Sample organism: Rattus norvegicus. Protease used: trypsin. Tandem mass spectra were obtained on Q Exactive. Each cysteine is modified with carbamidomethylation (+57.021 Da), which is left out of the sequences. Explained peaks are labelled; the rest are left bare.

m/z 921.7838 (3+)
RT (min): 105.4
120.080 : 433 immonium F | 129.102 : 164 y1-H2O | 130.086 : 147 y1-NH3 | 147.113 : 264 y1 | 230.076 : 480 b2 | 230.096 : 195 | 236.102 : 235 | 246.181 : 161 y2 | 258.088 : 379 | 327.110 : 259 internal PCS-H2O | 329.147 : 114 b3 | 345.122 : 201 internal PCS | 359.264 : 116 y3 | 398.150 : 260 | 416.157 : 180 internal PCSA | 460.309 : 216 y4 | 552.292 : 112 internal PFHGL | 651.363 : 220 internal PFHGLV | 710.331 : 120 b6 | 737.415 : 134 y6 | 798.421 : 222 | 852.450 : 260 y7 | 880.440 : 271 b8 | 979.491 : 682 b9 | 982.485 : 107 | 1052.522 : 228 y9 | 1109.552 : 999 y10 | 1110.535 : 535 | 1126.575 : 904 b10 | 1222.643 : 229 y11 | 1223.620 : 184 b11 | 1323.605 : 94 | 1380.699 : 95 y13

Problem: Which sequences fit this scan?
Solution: DNVPFHGLVFPCSALGAEDNYTLVK
Reliability: 99%
Could also be: nothing close

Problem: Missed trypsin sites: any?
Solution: It has none.

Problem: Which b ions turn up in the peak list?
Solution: b2, b3, b6, b8, b9, b10 and b11.